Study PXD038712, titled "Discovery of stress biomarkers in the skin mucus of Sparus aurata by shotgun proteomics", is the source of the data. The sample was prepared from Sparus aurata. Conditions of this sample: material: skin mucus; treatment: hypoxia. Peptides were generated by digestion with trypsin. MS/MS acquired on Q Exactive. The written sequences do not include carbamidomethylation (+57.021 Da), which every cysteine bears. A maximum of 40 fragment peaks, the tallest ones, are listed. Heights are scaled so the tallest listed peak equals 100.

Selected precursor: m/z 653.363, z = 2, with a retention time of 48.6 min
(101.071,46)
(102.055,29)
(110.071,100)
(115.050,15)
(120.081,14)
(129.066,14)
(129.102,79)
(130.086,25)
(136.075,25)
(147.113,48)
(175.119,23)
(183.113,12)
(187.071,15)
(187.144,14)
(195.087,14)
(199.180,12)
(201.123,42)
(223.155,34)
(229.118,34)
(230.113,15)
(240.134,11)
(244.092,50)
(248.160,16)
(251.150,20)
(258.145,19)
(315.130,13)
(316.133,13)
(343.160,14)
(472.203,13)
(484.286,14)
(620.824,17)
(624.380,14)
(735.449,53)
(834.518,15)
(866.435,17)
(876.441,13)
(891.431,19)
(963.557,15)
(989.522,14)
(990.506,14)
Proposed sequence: GGEVEVPLHAVAK
Confidence: high
PTMs: none
Formula: C58H96N16O18
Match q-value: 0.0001
Species: Sparus aurata
Peak identities:
147.113 y(1)
735.449 y(7)
834.518 y(8)
963.557 y(9)
115.050 b(2)
244.092 b(3)
343.160 b(4)
472.203 b(5)
129.102 y(1)-18
130.086 y(1)-17
201.123 y(2)-17
187.071 internal-GE
223.155 internal-LH-28
229.118 internal-EV
251.150 internal-LH
102.055 imm. E
110.071 imm. H